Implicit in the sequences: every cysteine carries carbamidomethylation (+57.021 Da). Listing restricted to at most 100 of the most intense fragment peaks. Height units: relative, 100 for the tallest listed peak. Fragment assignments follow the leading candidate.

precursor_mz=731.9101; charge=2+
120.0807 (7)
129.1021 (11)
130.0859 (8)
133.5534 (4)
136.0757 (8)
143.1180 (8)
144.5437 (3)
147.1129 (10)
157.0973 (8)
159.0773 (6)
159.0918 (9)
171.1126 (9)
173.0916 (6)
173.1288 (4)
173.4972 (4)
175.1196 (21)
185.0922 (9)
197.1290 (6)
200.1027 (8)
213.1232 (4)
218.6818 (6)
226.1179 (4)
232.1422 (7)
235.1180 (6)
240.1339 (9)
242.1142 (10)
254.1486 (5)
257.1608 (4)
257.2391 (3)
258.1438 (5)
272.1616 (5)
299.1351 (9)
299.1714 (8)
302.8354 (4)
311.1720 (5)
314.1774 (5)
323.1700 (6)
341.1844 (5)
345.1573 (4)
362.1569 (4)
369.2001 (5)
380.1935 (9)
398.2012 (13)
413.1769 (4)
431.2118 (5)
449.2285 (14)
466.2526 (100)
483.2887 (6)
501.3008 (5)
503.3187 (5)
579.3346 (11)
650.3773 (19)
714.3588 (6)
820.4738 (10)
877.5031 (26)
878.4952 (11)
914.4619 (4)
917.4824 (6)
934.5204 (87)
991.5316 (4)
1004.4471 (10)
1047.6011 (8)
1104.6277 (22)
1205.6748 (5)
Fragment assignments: {"y1 +R": 175.1196, "y2 +G": 232.1422, "y3 +H": 369.2001, "y4 +P": 466.2526, "y5 +I": 579.3346, "y6 +A": 650.3773, "y8 +GL": 820.4738, "y9 +G": 877.5031, "y10 +G": 934.5204, "y11 +I": 1047.6011, "y12 +G": 1104.6277, "y13 +T": 1205.6748, "b2 +VG": 157.0973, "b3 +T": 258.1438, "y4-NH3": 449.2285, "y10-NH3": 917.4824, "b3-H2O": 240.1339, "b4-H2O": 341.1844, "b5-H2O": 398.2012, "a2": 129.1021, "int(GI-CO)": 143.1180, "int(GT)": 159.0773, "int(GI)": 171.1126, "int(PH)": 235.1180, "int(TGI-H2O)": 254.1486, "int(TGI)": 272.1616, "int(GGLA)": 299.1714}
Best hit: VGTTGIGGGLAIPHGR - firm
Modified residues: none
Elemental formula: C63H107N21O19
Theoretical neutral mass: 1461.8052 Da
Precursor mass error: +0.3 ppm
Protein match: Nitrogen regulatory protein (ptsN, B4EXJ6)
Protein positions: 59-74
Species: Proteus mirabilis

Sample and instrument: Organisms in this study: Candida albicans and Proteus mirabilis HI4320. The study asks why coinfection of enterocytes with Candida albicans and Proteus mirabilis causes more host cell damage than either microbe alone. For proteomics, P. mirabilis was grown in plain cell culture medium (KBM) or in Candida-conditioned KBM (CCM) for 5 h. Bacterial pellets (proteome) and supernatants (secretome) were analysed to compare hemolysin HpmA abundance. Digest: trypsin. Data acquired on Q Exactive HF.